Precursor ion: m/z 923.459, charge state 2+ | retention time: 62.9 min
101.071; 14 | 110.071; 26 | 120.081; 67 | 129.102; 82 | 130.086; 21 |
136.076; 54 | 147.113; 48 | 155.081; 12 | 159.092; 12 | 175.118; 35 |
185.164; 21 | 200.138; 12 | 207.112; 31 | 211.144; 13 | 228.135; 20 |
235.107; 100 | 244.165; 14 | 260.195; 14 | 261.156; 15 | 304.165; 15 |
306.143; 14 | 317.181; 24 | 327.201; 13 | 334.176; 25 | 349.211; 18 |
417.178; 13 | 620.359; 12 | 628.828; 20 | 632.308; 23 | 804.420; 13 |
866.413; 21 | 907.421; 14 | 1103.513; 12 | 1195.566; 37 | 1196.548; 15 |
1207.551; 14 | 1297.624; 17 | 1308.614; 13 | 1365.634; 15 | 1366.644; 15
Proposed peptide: YAVFGLGNSAYASHFNK [very likely]
Modified residues: none
Formula: C86H120N22O24
Share of listed intensity explained: 67%
Cleavages seen: 9 of 16
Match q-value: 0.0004
Protein match: S-adenosyl-L-methionine-dependent tRNA 4-demethylwyosine synthase TYW1 (TYW1, Q9NV66)
Species: Homo sapiens
Measured neutral mass: 1844.903 Da
Order taken from the database: Y1-A2, G7-A10, Y11-A12, S13-F15
Ions assigned: 147.113 = y1 +K; 261.156 = y2 +N; 632.308 = y5 +SHF; 866.413 = y7 +YA; 1195.566 = y11; 1308.614 = y12 +L; 1365.634 = y13 +G; 235.107 = b2 +YA; 334.176 = b3 +V; 129.102 = y1-H2O; 130.086 = y1-NH3; 804.420 = b8-H2O; 207.112 = a2; 228.135 = int(GLG); 304.165 = int(VFG); 306.143 = int(AYA); 110.071 = H immonium; 120.081 = F immonium; 136.076 = Y immonium; 1366.644 = y13 isotope

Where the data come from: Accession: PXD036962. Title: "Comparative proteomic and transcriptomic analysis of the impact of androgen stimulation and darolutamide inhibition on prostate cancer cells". Organism of origin: Homo sapiens. Androgen-sensitive VCaP prostate cancer cells were stimulated with the synthetic androgen R1881 and treated with the AR antagonist darolutamide, and profiled by label-free proteomics at two time points. The study compares protein responses with transcript responses to androgen stimulation and AR inhibition. Protein digestion was performed with trypsin. Mass spectrometer Q Exactive Plus, fragmentation HCD.